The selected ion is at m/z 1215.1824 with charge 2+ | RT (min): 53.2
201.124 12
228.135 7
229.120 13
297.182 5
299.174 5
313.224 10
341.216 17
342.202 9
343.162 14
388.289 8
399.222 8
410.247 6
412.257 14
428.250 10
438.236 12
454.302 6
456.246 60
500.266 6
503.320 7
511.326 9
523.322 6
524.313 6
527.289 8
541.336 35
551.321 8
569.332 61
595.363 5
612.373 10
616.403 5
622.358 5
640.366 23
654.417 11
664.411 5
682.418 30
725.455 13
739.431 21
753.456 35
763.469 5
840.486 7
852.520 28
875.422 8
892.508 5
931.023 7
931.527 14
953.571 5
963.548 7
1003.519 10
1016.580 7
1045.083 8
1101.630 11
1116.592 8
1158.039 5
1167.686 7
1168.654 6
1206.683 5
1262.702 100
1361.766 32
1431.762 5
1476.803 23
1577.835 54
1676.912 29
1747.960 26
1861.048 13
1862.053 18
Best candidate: DIIGGILAVTDVPTTAEFLDKIK - very high
Modifications: none | Calculated monoisotopic mass: 2428.3465 Da | Intensity explained: 75% | Cleavages seen: 17 of 22 | Source protein: DNA-directed RNA polymerase subunit beta' (rpoC, F0RA29) | Order not shown by the fragments: D1-I2, P13-T15, K21-K23
Peak annotations: 201.124 (a2), 228.135 (int IGG), 229.120 (b2), 341.216 (int IIGG), 342.202 (b3), 388.289 (y3), 399.222 (b4), 428.250 (a5), 438.236 (b5-H2O), 456.246 (b5), 503.320 (y4), 541.336 (a6), 551.321 (b6-H2O), 569.332 (b6), 616.403 (y5), 654.417 (a7), 664.411 (b7-H2O), 682.418 (b7), 725.455 (a8), 753.456 (b8), 763.469 (y6), 852.520 (b9), 892.508 (y7), 931.023 (y17^2), 931.527 (y17^2 13C), 953.571 (b10), 963.548 (y8), 1206.683 (p-NH3^2), 1262.702 (y11), 1361.766 (y12), 1476.803 (y13), 1577.835 (y14), 1676.912 (y15), 1747.960 (y16), 1861.048 (y17), 1862.053 (y17 13C)

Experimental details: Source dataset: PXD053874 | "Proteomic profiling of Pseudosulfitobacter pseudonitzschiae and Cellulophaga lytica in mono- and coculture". The study's record names Cellulophaga lytica and Pseudosulfitobacter pseudonitzschiae. The study examines how coculture on agar affects the proteomes of the marine bacteria Pseudosulfitobacter pseudonitzschiae SW and Cellulophaga lytica PlyA2, which interact through microbial hitchhiking. Monocultures of each strain and cocultures were grown on rich marine agar, with four biological replicate plates per condition, and analysed by label-free shotgun proteomics. Experimental condition: material: cells from agar colonies; medium: RMAR agar (1.2% agar). The enzyme used for digestion was trypsin. Note that the data were acquired on Orbitrap Exploris 480 with HCD fragmentation.